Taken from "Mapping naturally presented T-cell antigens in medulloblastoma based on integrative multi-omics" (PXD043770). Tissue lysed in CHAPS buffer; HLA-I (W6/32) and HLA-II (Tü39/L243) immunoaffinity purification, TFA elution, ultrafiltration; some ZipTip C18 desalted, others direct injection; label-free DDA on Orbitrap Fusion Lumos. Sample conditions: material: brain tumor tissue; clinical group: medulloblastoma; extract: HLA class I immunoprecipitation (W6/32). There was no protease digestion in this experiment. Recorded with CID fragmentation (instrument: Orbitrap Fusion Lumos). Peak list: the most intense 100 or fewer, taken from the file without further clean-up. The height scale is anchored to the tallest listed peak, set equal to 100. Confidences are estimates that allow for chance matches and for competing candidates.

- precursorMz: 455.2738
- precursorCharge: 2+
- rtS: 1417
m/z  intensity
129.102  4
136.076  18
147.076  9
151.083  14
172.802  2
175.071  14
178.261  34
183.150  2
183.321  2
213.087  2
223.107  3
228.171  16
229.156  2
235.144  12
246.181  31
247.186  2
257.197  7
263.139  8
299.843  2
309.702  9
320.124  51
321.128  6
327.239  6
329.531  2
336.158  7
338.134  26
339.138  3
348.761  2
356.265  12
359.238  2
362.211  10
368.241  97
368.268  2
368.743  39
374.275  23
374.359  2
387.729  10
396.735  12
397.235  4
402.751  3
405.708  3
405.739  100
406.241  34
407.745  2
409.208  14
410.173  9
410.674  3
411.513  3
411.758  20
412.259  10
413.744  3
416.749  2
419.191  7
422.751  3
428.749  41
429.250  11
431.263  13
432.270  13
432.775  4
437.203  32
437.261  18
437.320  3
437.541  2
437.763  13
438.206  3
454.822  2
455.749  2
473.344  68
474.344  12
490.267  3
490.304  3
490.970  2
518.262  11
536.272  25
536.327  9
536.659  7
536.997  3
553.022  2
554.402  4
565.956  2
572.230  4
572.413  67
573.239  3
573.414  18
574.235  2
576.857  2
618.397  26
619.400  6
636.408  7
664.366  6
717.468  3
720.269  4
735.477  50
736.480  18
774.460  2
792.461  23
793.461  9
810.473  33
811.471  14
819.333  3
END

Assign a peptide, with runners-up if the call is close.
SSYVVKKV (0.99)

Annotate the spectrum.
246.181 → y2
374.275 → y3
473.344 → y4
572.413 → y5
735.477 → y6
368.241 → y6^2+
411.758 → y7^2+
175.071 → b2
338.134 → b3
437.203 → b4
536.272 → b5
664.366 → b6
792.461 → b7
396.735 → b7^2+
228.171 → y2-18
229.156 → y2-17
356.265 → y3-18
402.751 → y7-18^2+
320.124 → b3-18
419.191 → b4-18
518.262 → b5-18
387.729 → b7-18^2+
147.076 → a2
409.208 → a4
235.144 → int YV-28
257.197 → int KK
263.139 → int YV
327.239 → int VVK
490.304 → int YVVK
136.076 → Imm-Y
247.186 → y2 iso1
321.128 → b3-18 iso1
339.138 → b3 iso1
368.743 → y6^2+ iso1
397.235 → b7^2+ iso1
412.259 → y7^2+ iso1
474.344 → y4 iso1
573.414 → y5 iso1
736.480 → y6 iso1
793.461 → b7 iso1

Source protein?
E3 ubiquitin-protein ligase HERC2 (HERC2, O95714), residues 3043 to 3050.